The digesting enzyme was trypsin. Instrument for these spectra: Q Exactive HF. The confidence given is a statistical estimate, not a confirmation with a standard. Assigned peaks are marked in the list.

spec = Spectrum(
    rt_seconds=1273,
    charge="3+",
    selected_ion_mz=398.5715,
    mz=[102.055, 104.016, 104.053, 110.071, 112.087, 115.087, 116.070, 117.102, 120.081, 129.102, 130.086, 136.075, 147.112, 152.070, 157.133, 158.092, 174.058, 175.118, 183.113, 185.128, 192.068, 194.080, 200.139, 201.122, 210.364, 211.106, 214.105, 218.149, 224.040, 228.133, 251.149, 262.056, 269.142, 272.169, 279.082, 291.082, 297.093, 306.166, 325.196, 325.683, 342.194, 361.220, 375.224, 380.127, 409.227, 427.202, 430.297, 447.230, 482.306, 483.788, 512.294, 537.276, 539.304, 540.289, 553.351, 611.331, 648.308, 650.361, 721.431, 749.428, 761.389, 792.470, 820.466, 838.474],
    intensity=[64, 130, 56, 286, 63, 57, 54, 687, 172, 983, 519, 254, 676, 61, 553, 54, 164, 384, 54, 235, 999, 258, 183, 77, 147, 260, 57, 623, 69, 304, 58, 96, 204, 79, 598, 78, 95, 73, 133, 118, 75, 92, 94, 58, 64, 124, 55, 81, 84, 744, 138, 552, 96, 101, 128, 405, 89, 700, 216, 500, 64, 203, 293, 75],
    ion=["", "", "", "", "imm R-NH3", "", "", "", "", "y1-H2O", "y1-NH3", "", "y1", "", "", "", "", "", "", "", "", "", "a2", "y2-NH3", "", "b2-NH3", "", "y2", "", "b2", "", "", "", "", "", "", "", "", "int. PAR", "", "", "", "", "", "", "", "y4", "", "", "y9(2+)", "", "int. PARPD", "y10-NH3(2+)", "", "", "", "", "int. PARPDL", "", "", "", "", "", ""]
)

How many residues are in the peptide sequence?
It contains 11 residues.

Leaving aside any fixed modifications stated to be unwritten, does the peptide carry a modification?
None to report.

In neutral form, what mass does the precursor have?
1192.693 Da; that is (m/z − 1.00728) times 3.

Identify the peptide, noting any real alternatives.
VQPARPDLVAK, 99%